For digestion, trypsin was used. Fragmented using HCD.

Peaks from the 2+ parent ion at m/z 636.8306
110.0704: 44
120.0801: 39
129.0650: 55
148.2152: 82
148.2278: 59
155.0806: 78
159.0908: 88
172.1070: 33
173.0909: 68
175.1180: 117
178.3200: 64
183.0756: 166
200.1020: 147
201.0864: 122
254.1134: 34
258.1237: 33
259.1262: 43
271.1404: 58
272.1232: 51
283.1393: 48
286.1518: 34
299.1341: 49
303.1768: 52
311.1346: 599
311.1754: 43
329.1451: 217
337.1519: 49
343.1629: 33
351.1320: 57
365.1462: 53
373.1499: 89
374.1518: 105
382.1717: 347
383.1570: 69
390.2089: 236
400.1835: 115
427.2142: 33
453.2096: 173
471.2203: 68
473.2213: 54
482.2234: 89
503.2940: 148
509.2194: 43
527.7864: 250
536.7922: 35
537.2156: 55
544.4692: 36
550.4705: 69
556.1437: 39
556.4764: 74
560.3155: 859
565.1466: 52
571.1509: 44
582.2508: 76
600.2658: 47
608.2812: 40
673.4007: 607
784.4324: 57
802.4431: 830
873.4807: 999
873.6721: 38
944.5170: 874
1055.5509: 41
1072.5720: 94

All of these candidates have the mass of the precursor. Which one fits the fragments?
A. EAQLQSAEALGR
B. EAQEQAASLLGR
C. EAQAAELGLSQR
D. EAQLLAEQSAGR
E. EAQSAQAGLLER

C, i.e. EAQAAELGLSQR. b and y ions matched to peaks: 6 for A, 6 for B, 16 for C, 8 for D and 6 for E.

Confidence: secure
Fragment assignments:
mz,ion
172.1070,internal-AQ-CO
173.0909,a2
175.1180,y1
183.0756,b2-H2O
200.1020,internal-AQ
201.0864,b2
254.1134,internal-AAE-H2O
271.1404,internal-AQA
272.1232,internal-AAE
286.1518,y2-NH3
303.1768,y2
311.1346,b3-H2O
329.1451,b3
382.1717,b4-H2O
383.1570,b4-NH3
390.2089,y3
400.1835,b4
453.2096,b5-H2O
471.2203,b5
503.2940,y4
527.7864,y10-H2O++
536.7922,y10++
560.3155,y5
582.2508,b6-H2O
600.2658,b6
673.4007,y6
784.4324,y7-H2O
802.4431,y7
873.4807,y8
944.5170,y9
1055.5509,y10-NH3
1072.5720,y10